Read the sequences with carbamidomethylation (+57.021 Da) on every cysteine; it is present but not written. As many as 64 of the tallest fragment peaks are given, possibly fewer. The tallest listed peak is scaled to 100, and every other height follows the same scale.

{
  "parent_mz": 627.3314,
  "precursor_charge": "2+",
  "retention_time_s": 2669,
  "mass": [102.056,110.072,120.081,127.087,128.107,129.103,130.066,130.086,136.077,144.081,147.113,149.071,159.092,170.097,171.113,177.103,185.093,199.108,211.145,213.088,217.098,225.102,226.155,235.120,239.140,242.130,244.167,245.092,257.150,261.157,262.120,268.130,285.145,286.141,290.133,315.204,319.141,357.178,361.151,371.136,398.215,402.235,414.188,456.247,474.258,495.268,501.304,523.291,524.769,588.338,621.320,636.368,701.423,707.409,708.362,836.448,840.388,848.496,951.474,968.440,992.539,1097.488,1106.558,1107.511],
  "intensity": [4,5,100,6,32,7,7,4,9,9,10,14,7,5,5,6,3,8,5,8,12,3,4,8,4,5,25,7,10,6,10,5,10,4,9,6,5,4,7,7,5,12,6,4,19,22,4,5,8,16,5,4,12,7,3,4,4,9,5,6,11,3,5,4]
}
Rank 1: FNGSFLSVSAPK - 0.99
Calculated monoisotopic mass: 1252.6452 Da; Explained intensity: 41%; Cleavages seen: 10 of 11; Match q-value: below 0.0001; Protein match: Acetyl-CoA acetyltransferase FG05087, mitochondrial (FG05087, I1RMA2); Organism: Gibberella zeae; Order not fixed by the main ion series: F1-N2
Assigned peaks: {"imm(F)": 120.081, "y1-H2O": 129.103, "y1-NH3": 130.086, "y1": 147.113, "y2-H2O": 226.155, "y2": 244.167, "b2-NH3": 245.092, "b2": 262.120, "y3": 315.204, "b3": 319.141, "y4": 402.235, "y5": 501.304, "y6": 588.338, "y7": 701.423, "y8": 848.496, "y10": 992.539}

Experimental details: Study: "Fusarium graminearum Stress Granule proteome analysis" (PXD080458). The sample was sourced from Fusarium graminearum. Sample conditions: extract: stress granule-enriched fraction. Protease used: trypsin. Measured on Q Exactive.